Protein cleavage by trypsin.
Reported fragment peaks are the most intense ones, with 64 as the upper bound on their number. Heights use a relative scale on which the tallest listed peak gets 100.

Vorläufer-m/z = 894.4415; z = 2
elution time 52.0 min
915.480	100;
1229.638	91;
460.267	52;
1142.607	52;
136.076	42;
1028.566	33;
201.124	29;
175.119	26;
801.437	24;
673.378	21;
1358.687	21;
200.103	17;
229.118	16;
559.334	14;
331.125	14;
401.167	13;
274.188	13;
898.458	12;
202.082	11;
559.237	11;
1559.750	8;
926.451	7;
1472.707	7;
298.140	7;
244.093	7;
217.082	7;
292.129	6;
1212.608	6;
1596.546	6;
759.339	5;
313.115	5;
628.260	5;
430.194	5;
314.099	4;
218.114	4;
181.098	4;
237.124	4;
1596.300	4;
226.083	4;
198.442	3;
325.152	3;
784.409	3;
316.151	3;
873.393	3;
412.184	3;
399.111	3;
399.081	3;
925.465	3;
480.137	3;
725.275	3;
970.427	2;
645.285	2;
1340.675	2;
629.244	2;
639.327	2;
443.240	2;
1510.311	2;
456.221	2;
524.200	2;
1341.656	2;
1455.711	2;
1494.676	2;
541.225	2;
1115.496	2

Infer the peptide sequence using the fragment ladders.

The 2+ precursor at m/z 894.4415 corresponds to a neutral mass of 1786.868 Da.

With water plus a proton (19.018) as the starting point, the y ladder from the C-terminus reads:
y1 175.119: +156.101 = R
y2 274.188: +99.069 = V
y3 460.267: +186.079 = W
y4 559.334: +99.067 = V
y5 673.378: +114.044 = N
y6 801.437: +128.059 = Q
y7 915.480: +114.043 = N
y8 1028.566: +113.086 = L/I
y9 1142.607: +114.041 = N
y10 1229.638: +87.031 = S
y11 1358.687: +129.049 = E
y13 1559.750: +201.063 = possibly N + S
The gap from the last y ion to the whole peptide (MH+) is 228.13, which corresponds to possibly D + L/I, or E + V

With a proton (1.007) as the starting point, the b ladder from the N-terminus reads:
b2 229.118: +228.111 = possibly D + L/I, or E + V, or M + P
b3 316.151: +87.033 = S
b4 430.194: +114.043 = N
b5 559.237: +129.043 = E
b(n) 873.393: +314.156 = possibly K + W, or Q + W
b(n) 1115.496: +242.103 = possibly N + Q

Result: <228.111>SNESNLNQNVWVR, incomplete where a mass is shown. Each L may be isoleucine.

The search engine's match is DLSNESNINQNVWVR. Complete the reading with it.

DL weighs 228.111, for the gap of 228.111.
Total: 1786.860 Da calculated, 1786.868 Da from the precursor.

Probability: 0.99
Matched peaks:
175.12 → y1
274.19 → y2
460.27 → y3
559.33 → y4
673.38 → y5
801.44 → y6
915.48 → y7
1028.57 → y8
1142.61 → y9
1229.64 → y10
1358.69 → y11
1559.75 → y13
229.12 → b2
316.15 → b3
430.19 → b4
559.24 → b5
873.39 → b8
1115.50 → b10
443.24 → y3-17
784.41 → y6-17
898.46 → y7-17
1212.61 → y10-17
1340.68 → y11-18
1341.66 → y11-17
1455.71 → y12-17
298.14 → b3-18
412.18 → b4-18
541.23 → b5-18
628.26 → b6-18
629.24 → b6-17
201.12 → a2
202.08 → int SN
217.08 → int ES
226.08 → int NE-18
244.09 → int NE
313.12 → int SNE-18
331.13 → int SNE
456.22 → int NQNV